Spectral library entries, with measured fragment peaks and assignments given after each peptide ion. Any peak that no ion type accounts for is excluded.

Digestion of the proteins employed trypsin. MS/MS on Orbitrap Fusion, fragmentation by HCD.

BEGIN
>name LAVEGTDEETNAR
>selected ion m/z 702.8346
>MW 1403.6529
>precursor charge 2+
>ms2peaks
[143.118,151] AV-CO internal
[157.133,468] a2
[171.112,95] AV internal
[175.119,133] y1
[185.128,1000] b2
[201.123,260] VE-CO internal
[229.118,314] VE internal
[246.156,93] y2
[284.197,260] b3
[286.139,83] VEG internal
[300.155,71] AVE internal
[360.199,81] y3
[385.244,48] a4
[413.239,64] b4
[461.246,220] y4
[590.289,206] y5
[719.331,301] y6
[834.357,250] y7
[935.405,226] y8
[974.415,102] y9-H2O
[992.426,950] y9
[1103.457,226] y10-H2O
[1121.468,687] y10
[1220.535,211] y11
[1291.572,65] y12
END
Probability: 0.99

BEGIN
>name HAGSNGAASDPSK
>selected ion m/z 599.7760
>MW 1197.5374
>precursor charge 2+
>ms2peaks
[110.071,323] imm H
[129.102,78] y1-H2O
[130.086,62] y1-NH3
[147.113,177] y1
[181.108,166] a2
[209.103,673] b2
[234.145,119] y2
[266.125,30] b3
[313.187,52] y3-H2O
[331.198,1000] y3
[333.650,28] b8²⁺
[353.157,30] b4
[446.224,54] y4
[533.256,49] y5
[590.771,224] prec-H2O²⁺
[595.259,54] b7
[604.293,47] y6
[666.293,59] b8
[732.353,35] y8
[753.328,41] b9
[846.389,34] y9
[850.340,81] b10-H2O
[868.352,639] b10
[933.426,32] y10
[990.445,421] y11
[1061.481,254] y12
END
Probability: 0.99